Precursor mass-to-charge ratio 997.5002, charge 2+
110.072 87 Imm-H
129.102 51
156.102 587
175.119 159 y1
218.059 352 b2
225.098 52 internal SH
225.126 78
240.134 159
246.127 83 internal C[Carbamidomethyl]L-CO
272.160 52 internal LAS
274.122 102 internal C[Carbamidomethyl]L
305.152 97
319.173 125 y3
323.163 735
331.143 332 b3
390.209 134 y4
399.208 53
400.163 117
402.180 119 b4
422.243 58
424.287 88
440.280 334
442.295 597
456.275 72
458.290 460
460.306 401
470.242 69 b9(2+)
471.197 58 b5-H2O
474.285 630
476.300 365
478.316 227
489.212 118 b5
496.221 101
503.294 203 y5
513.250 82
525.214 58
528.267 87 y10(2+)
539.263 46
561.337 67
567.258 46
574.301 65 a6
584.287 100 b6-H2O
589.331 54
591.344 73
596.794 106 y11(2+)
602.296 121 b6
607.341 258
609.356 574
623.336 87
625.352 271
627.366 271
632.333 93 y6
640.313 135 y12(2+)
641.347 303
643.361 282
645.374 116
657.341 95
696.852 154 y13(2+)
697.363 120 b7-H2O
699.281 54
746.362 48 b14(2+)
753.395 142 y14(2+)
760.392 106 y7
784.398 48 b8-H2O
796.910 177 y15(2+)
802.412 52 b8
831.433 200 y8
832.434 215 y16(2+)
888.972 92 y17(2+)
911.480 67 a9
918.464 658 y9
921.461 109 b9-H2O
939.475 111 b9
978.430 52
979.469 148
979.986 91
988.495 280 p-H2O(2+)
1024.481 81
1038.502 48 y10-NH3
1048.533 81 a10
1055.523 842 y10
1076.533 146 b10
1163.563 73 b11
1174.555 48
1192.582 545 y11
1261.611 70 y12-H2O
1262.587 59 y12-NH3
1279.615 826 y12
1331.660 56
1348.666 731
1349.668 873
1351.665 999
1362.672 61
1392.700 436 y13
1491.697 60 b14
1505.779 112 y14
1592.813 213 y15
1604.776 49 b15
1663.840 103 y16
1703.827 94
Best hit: GC[Carbamidomethyl]LASLLSHHSAQELAGSR (confidence 99%)
Formula: C82H136N28O28S
Error: +3.0 ppm
Bonds covered: 16 of 18
Organism: Homo sapiens
Residues whose order the peaks leave open: G1-C2, G17-S18

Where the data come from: Sample: Homo sapiens. The sample: material: liver tissue; method: LC-MS/MS, Q Exactive HF. The data were collected using HCD fragmentation.